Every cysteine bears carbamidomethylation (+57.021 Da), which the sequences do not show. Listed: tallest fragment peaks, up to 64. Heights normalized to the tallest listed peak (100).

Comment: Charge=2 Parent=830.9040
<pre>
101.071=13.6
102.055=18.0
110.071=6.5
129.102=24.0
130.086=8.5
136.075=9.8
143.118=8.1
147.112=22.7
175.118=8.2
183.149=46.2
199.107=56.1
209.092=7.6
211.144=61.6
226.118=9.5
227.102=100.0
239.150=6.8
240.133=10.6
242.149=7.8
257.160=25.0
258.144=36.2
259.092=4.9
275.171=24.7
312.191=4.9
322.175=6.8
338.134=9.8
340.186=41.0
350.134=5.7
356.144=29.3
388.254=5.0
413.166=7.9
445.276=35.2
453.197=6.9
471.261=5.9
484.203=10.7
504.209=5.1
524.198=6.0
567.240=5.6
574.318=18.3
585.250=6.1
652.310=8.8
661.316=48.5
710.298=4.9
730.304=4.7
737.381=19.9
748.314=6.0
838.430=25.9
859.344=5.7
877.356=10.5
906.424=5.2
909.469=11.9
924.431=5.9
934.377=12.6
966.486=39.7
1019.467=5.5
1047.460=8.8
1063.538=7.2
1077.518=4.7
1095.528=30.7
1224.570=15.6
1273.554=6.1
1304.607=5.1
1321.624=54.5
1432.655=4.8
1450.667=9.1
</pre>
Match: IPQ[+0.9840]PEEGATYEGIQK (0.50) or LPQ[+0.9840]PEEGATYEGIQK (0.50)
Precursor neutral mass: 1659.793 Da
What each peak is, taking the likeliest candidate:
ion	m/z
int(PQ[+0.9840])	227.102
b2	211.144
int(PQ[+0.9840]-CO)	199.107
y12	1321.624
y12²⁺	661.316
a2	183.149
b3	340.186
y9	966.486
y2-NH3	258.144
y4	445.276
y10	1095.528
int(Q[+0.9840]PE)	356.144
y7	838.430
y2-H2O	257.160
y2	275.171
y1-H2O	129.102
y1	147.112
y6	737.381
y5	574.318
imm. E	102.055
y11	1224.570
imm. Q	101.071
y8	909.469
int(PEEGA)	484.203
int(Q[+0.9840]PE-H2O)	338.134
imm. Y	136.075
y13	1450.667
y12-H2O²⁺	652.310
y1-NH3	130.086
int(PEEG)	413.166
int(IQ)	242.149
int(PQ[+0.9840]PE)	453.197
b3-H2O	322.175
b12	1273.554
int(PEEGAT)	585.250
b9	924.431
int(YEG)	350.134
b9-H2O	906.424
y12-NH3	1304.607
y3	388.254
a3	312.191
int(EE)	259.092
y13-H2O	1432.655
y10-H2O	1077.518

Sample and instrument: The sample material stems from Homo sapiens. Sample details: clinical group: histologically normal; time: adult; material: liver; extract: basic reversed-phase peptide fractionation; method: basic reversed-phase fractionation, LTQ Orbitrap Velos; fraction: 13. Peptides were produced with trypsin as the protease. The data were collected using HCD fragmentation.